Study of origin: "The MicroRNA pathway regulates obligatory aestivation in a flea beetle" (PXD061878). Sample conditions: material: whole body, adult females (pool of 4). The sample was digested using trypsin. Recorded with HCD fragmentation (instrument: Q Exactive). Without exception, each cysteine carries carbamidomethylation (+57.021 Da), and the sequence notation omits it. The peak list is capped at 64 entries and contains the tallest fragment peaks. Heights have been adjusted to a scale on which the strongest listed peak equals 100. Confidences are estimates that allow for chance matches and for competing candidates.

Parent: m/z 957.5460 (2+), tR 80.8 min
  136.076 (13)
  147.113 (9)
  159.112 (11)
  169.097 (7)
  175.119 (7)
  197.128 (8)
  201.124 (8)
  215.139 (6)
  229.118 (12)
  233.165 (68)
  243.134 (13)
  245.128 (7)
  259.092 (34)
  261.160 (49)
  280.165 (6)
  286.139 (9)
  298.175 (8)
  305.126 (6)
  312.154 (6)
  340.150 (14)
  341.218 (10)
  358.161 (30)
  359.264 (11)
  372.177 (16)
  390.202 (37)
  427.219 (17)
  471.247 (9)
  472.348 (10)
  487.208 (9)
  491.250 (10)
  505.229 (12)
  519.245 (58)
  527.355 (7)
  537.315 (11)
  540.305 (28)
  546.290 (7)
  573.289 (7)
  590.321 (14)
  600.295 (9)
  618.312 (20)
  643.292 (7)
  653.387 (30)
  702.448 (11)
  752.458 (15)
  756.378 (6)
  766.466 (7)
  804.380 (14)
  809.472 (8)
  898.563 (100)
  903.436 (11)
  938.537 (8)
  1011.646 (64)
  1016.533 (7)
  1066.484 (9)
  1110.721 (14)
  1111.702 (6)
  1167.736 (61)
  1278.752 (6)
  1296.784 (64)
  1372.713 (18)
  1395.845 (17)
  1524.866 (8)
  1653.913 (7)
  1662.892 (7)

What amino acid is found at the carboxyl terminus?
K (lysine).

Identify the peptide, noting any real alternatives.
FIEEVEGVIPVTEILVK (confidence 0.99)

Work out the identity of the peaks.
147.113,y1
359.264,y3
472.348,y4
702.448,y6
898.563,y8
1011.646,y9
1110.721,y10
1167.736,y11
1296.784,y12
1395.845,y13
1524.866,y14
1653.913,y15
261.160,b2
390.202,b3
519.245,b4
618.312,b5
804.380,b7
903.436,b8
1016.533,b9
1278.752,y12-H2O
600.295,b5-H2O
233.165,a2
491.250,a4
590.321,a5
197.128,int PV
201.124,int VT
215.139,int IE-CO
229.118,int EV
243.134,int IE
259.092,int EE
280.165,int PVT-H2O
286.139,int VEG
298.175,int PVT
340.150,int EEV-H2O
358.161,int EEV
372.177,int IEE
427.219,int PVTE
471.247,int IEEV
540.305,int PVTEI
653.387,int PVTEIL